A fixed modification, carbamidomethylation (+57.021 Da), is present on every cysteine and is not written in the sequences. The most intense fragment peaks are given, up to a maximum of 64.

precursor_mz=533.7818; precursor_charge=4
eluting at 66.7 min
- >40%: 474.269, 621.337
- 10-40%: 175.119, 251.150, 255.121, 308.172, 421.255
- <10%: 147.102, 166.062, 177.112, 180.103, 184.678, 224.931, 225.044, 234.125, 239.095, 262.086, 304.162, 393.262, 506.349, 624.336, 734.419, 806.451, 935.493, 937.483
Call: LHGLIGTNMIM[+15.9949]NSIFGLER
P(correct): 70%
Competing matches: LHGLIGTNM[+15.9949]IMNSIFGLER, probability 25%
Protein's organism: Bacillus subtilis
Observed mass: 2131.098 Da
Assigned peaks for the first candidate:
175.119: y1
251.150: b2
262.086: int M[+15.9949]N
304.162: y2
308.172: b3
393.262: a4
421.255: b4
474.269: y4
621.337: y5
734.419: y6
806.451: b8
935.493: y8
937.483: b9

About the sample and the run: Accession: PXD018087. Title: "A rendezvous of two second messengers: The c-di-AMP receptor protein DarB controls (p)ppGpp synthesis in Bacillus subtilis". The sample was prepared from Bacillus subtilis subsp. subtilis str. 168. Conditions of this sample: strain: 168; material: affinity pull-down eluate; extract: SDS-PAGE gel band, in-gel trypsin digest. The digestion used trypsin. MS/MS fragmentation: HCD.